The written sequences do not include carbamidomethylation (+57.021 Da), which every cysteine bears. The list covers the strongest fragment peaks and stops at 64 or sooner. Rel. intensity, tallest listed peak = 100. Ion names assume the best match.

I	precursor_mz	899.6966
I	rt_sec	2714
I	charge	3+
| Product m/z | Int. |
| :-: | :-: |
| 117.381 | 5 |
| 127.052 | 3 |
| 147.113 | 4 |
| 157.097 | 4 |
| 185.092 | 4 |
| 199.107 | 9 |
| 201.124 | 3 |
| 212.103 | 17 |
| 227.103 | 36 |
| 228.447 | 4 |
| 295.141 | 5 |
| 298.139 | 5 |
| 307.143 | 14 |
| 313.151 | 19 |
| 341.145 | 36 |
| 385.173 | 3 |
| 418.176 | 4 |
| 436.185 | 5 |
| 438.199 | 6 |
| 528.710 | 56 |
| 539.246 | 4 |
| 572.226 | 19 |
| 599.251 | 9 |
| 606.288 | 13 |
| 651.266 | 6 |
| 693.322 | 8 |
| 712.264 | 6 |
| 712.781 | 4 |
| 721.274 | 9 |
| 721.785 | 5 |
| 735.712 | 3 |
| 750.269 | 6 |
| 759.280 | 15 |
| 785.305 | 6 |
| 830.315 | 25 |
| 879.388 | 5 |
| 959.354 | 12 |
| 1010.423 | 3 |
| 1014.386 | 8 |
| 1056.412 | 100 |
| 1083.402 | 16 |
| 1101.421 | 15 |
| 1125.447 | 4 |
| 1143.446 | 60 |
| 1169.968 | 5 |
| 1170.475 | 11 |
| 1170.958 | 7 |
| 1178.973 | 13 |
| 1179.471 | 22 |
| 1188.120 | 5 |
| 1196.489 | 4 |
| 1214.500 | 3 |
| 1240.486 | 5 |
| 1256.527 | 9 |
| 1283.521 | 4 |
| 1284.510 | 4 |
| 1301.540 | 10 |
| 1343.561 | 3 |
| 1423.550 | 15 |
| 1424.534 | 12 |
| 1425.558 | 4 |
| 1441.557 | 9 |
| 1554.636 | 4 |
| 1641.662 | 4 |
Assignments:
147.113 → y1
157.097 → internal-SP-CO
185.092 → internal-SP
199.107 → internal-PE-CO
201.124 → internal-SL
212.103 → b3
227.103 → internal-PE
298.139 → internal-PEA
307.143 → y2
313.151 → a4
341.145 → b4
385.173 → internal-SPEA
418.176 → y3-H2O
436.185 → y3
438.199 → b5
528.710 → y8++
539.246 → internal-PPASGE
572.226 → y9++
599.251 → y4
606.288 → b7
693.322 → b8
759.280 → y5
830.315 → y6
879.388 → b10
959.354 → y7
1010.423 → b11
1056.412 → y8
1125.447 → b12
1143.446 → y9
1169.968 → y21-H2O++
1170.475 → y21-H2O++ iso1
1178.973 → y21++
1179.471 → y21++ iso1
1240.486 → b13
1256.527 → y10
1343.561 → y11
1423.550 → b15-H2O
1424.534 → b15-NH3
1441.557 → b15
1554.636 → b16
1641.662 → b17
Proposed sequence: GGPEPPASGEMDDNSLSPEACYECK 0.99
PTMs: only the fixed ones
Monoisotopic mass: 2696.0676 Da
Bonds covered: 20 of 24
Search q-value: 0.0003
Protein match: Fibrillin-1 (Fbn1, A6HPX0)
Residues: 2696-2720
Species: Rattus norvegicus
Order not shown by the fragments: G1-P3, P6-A7, G9-E10

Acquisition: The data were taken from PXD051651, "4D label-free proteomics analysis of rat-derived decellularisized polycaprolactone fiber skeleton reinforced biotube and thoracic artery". Source species: Rattus norvegicus. The sample: material: decellularized polycaprolactone fiber reinforced biotube. Digest: trypsin. MS2 spectra: HCD, acquired on Orbitrap Fusion.